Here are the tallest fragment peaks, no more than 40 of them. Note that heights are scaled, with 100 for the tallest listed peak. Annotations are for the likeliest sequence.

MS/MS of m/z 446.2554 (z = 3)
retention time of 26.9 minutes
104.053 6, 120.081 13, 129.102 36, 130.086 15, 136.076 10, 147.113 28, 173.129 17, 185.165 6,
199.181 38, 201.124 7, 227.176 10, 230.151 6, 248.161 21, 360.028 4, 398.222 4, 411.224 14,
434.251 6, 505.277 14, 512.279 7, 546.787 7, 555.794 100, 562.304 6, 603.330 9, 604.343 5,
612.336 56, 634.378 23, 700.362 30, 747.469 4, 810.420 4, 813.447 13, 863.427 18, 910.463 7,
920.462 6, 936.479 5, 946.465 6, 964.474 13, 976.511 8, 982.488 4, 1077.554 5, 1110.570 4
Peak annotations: 147.11 (y1 +K) | 248.16 (y2 +T) | 411.22 (y3 +Y) | 398.22 (y6++ +RLD) | 910.46 (y7 +D) | 512.28 (y8++ +I) | 1110.57 (y9 +S) | 555.79 (y9++) | 612.34 (y10++ +L) | 227.18 (b2 +IL) | 129.10 (y1-H2O) | 130.09 (y1-NH3) | 230.15 (y2-H2O) | 546.79 (y9-H2O++) | 603.33 (y10-H2O++) | 199.18 (a2) | 173.13 (int LS-CO) | 201.12 (int LS) | 136.08 (immonium Y)
Candidates: {"ILSIDRLDYTK": "secure"}
PTMs: none; Formula: C60H101N15O19; Precursor error: +3.4 ppm; Cleavages seen: 8 of 10; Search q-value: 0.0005; Source protein: Alpha,alpha-trehalose-phosphate synthase (Celly_2540, F0RIL3); Location: 278-288; Species: Cellulophaga lytica; Neutral mass: 1335.744 Da; Stretches of unproven order: R6-D8

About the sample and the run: Organisms in this study: Cellulophaga lytica and Pseudosulfitobacter pseudonitzschiae. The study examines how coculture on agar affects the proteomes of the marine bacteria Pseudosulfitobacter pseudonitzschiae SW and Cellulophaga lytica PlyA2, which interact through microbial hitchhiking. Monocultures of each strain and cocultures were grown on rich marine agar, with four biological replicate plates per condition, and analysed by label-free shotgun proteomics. Recorded for this sample: material: cells from agar colonies; medium: RMAR agar (1.2% agar). Cleaved with trypsin. Instrument: Orbitrap Exploris 480 (fragmentation by HCD).